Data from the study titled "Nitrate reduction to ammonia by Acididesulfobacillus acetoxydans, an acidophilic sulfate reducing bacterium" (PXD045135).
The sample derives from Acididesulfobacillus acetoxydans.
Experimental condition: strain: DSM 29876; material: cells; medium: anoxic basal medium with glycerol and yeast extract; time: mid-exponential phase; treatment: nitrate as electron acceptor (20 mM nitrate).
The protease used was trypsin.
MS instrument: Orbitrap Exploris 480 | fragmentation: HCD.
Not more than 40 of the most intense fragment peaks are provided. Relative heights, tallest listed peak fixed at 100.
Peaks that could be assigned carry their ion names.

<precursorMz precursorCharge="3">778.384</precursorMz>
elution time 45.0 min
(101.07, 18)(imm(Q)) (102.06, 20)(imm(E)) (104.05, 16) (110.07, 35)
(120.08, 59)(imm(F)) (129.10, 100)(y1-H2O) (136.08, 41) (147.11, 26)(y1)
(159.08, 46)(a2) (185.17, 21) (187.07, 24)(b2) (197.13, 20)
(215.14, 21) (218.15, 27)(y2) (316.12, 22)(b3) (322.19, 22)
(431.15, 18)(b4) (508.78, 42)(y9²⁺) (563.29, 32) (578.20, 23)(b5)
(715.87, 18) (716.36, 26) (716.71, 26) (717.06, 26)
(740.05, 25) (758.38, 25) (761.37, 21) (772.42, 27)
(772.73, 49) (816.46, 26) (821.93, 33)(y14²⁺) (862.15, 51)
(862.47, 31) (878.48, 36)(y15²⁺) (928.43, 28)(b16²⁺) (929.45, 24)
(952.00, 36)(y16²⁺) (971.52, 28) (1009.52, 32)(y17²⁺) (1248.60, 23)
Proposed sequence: DAEDFLKFLESPQGQQIFAK with a sodium ion in place of a proton (+21.982 Da) (unlocalised)
Match probability: 40%
Also possible: n/a